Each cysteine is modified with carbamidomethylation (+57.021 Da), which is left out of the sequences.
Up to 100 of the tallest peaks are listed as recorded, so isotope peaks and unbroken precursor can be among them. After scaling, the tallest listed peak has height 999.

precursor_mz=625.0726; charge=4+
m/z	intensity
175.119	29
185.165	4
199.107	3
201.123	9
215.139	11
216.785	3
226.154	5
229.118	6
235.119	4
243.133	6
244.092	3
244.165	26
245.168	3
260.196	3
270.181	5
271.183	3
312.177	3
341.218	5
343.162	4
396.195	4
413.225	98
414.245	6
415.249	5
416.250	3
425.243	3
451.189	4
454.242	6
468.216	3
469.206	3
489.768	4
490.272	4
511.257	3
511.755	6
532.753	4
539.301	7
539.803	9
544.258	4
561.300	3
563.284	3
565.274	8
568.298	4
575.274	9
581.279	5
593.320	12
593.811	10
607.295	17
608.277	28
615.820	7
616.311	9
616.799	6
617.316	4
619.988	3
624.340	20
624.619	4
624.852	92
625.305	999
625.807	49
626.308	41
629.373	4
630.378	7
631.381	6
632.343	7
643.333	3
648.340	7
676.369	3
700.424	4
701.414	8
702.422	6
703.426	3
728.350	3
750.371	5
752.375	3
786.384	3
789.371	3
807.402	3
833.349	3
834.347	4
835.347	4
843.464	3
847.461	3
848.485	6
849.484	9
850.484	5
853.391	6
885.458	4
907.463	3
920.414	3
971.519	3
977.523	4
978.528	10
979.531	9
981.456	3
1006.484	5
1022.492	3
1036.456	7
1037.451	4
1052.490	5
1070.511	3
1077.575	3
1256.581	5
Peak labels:
m/z 244.17: y2+
m/z 843.46: y7+
m/z 971.52: y8+
m/z 750.37: y14++
m/z 752.38: y21+++
m/z 243.13: b2+
m/z 786.38: b7+
m/z 885.46: b8+
m/z 226.15: y2-H2O+
m/z 413.23: y7-H2O++
m/z 648.34: y12-H2O++
m/z 215.14: a2+
m/z 244.09: internal-GEG
m/z 270.18: internal-VLG
m/z 341.22: internal-VQL
m/z 343.16: internal-GDAV
m/z 544.26: internal-PHHTA
m/z 643.33: internal-PHHTAV
m/z 245.17: y2+ isotope
Candidate sequences:
1. IEPHHTAVLGEGDAVQLENKDPK (good, 90%)
Chemical formula: C108H173N31O37
Calculated monoisotopic mass: 2496.2609 Da
Mass error: +0.2 ppm
Bonds covered: 7 of 22
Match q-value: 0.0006
From protein: Pirin (Pir, Q9D711)
Neutral mass: 2496.261 Da
Residues the ladder does not order: I1-E2, P3-A7, G10-V15, L17-D21, P22-K23

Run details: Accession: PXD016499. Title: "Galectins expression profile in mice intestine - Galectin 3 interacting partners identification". The sample comes from Mus musculus. The study asks whether glycolipid- and galectin-driven (GL-Lect) endocytosis operates in mouse intestinal enterocytes. Galectins in jejunum enterocyte lysates were enriched with lactose beads and identified by MS. His-tagged galectin-3 bound to jejunum (versus PBS alone) was pulled down with Ni-NTA to identify its binding partners. Recorded for this sample: strain: C57BL/6; material: jejunum enterocytes. Cleavage enzyme: trypsin. Fragmentation was carried out by HCD.